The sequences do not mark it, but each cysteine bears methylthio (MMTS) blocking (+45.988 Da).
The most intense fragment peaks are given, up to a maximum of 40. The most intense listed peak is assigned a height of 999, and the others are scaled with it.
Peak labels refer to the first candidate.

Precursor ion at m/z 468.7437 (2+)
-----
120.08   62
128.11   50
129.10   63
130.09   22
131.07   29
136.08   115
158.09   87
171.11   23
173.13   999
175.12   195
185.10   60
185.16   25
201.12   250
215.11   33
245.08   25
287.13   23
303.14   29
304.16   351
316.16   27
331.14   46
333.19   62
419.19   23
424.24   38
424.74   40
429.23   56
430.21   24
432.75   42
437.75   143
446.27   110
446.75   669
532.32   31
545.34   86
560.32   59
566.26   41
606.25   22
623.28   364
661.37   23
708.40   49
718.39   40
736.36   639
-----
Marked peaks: 175.12: y1 +R | 304.16: y2 +E | 419.19: y3 +D | 566.26: y4 +F | 623.28: y5 +G | 736.36: y6 +L | 201.12: b2 +TV | 158.09: y1-NH3 | 287.13: y2-NH3 | 606.25: y5-NH3 | 173.13: a2 | 171.11: internal LG | 245.08: internal DE | 120.08: imm(F)
Peptide call: TVLGFDER (prob. 0.99)
Elemental formula: C41H65N11O14; Monoisotopic mass: 935.4712 Da; Precursor mass error: +1.7 ppm; Order not fixed by the main ion series: T1-V2

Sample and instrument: Derived from Marchantia polymorpha. Enzymatic digestion was performed using trypsin. The fragmentation method was HCD, and the measurements were made on Orbitrap Exploris 480.